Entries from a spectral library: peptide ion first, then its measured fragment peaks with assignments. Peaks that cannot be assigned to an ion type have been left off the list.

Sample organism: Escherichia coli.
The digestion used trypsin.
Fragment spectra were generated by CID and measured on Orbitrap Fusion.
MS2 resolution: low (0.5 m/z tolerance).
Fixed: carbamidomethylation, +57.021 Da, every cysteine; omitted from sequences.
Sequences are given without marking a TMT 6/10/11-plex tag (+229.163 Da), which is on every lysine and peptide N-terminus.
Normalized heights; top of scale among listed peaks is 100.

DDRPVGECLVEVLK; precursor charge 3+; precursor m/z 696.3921
[750.29:100] = b11^2+,[636.38:89] = b9^2+,[376.20:88] = y1,[872.04:78] = y13^2+,
[588.17:67] = y3 or a3,[929.43:56] = y6,[686.21:54] = b10^2+,[489.30:53] = y2,
[856.48:46] = b13^2+,[814.38:44] = y12^2+,[717.35:40] = y4,[616.19:38] = b3
P(correct): 0.98

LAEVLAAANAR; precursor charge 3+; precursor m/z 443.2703
[414.24:100] = b2,[393.16:45] = y8^2+,[378.66:30] = b5^2+,[431.14:25] = y4,
[502.04:20] = y5,[343.98:16] = y7^2+,[642.33:16] = b4,[415.11:16] = b2 isotope,
[343.08:14] = b1 or y3-NH3,[573.20:9] = y6,[755.43:6] = b5
P(correct): 0.98

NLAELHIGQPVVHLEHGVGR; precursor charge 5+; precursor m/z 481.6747
[603.57:100] = b9^2+,[452.88:31] = y8^2+,[600.62:31] = y11^2+,[502.20:31] = y9^2+,
[400.76:20] = y11^3+,[657.36:14] = b4,[627.59:13] = b15^3+,[701.78:12] = b11^2+,
[388.18:11] = y4,[454.69:9] = b6^2+,[693.09:8] = y13^2+ or b11-NH3^2+,[770.39:6] = b5,
[767.38:6] = y7,[654.27:4] = y6,[389.23:3] = y4 isotope,[768.38:3] = y7 isotope,
[232.03:2] = y2
P(correct): 0.99

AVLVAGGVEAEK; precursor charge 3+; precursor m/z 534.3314
[448.81:100] = b8^2+,[513.27:77] = b9^2+ or b3,[613.59:71] = b11^2+,[548.93:66] = b10^2+,
[376.23:60] = y1,[505.25:58] = y2,[576.32:42] = y3,[705.45:34] = y4,
[797.56:26] = b7,[896.56:22] = b8,[399.39:14] = b7^2+,[488.23:14] = y2-NH3,
[353.17:13] = y4^2+,[506.29:13] = y2 isotope,[683.47:12] = b5,[798.66:8] = b7 isotope,
[377.12:8] = y1 isotope,[897.51:7] = b8 isotope,[612.31:5] = b4,[740.51:4] = b6,
[706.37:3] = y4 isotope,[489.07:3] = y2-NH3 isotope,[684.49:2] = b5 isotope
P(correct): 0.99

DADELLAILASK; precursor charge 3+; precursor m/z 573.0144
[671.48:100] = b11^2+,[627.85:66] = b10^2+,[376.25:50] = y1,[535.94:43] = b8^2+,
[592.31:40] = b9^2+,[463.41:37] = y2,[534.36:23] = y3,[479.34:18] = b7^2+,
[957.42:7] = b7,[516.36:7] = y3-H2O,[647.38:6] = y4,[377.22:6] = y1 isotope,
[443.89:4] = b6^2+,[535.28:4] = y3 isotope,[958.39:2] = b7 isotope,[648.48:2] = y4 isotope,
[1070.56:1] = b8
P(correct): 0.99